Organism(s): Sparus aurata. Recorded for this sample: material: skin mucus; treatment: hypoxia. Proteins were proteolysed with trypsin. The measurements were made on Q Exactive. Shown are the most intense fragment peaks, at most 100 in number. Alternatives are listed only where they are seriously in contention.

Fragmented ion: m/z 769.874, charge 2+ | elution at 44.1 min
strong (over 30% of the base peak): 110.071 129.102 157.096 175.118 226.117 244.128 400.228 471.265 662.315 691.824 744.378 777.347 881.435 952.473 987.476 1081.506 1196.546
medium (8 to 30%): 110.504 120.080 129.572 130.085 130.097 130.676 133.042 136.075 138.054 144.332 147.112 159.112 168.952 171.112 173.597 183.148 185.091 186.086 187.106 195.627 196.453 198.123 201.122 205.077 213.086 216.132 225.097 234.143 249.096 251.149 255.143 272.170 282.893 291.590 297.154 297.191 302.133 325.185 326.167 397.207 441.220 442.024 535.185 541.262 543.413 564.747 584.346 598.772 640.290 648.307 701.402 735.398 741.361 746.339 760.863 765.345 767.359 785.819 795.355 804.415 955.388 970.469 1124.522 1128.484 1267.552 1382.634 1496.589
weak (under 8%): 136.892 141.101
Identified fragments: 175.118: y1, 272.170: y2, 400.228: y4, 471.265: y5, 584.346: y6, 744.378: y7, 881.435: y8, 441.220: y8^2, 952.473: y9, 1081.506: y10, 541.262: y10^2, 648.307: y12^2, 1382.634: y13, 691.824: y13^2, 741.361: y14^2, 157.096: b2, 244.128: b3, 795.355: b8, 955.388: b9, 598.772: b12^2, 255.143: y2-NH3, 226.117: b3-H2O, 325.185: b4-H2O, 640.290: b7-H2O, 777.347: b8-H2O, 129.102: a2, 216.132: a3, 767.359: a8, 760.863: parent-H2O^2, 159.112: internal-VS-CO, 187.106: internal-VS, 297.154: internal-AGAP, 302.133: internal-SVD, 110.071: H immonium, 133.042: C(cam) immonium
Best candidate: GVSVDEAHC[+57.0215]LAGAPR (confidence 0.99)
Modifications: carbamidomethylation on C9
Chemical formula: C63H103N21O22S
Monoisotopic mass: 1537.7307 Da
Matched intensity: 57%
Bond coverage: 13 of 14
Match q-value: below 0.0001
Source protein: Cytosolic 5'-nucleotidase 1B-like (LOC115586106, A0A671YJJ7)
Protein positions: 225-239
Residues whose order the peaks leave open: V4-D5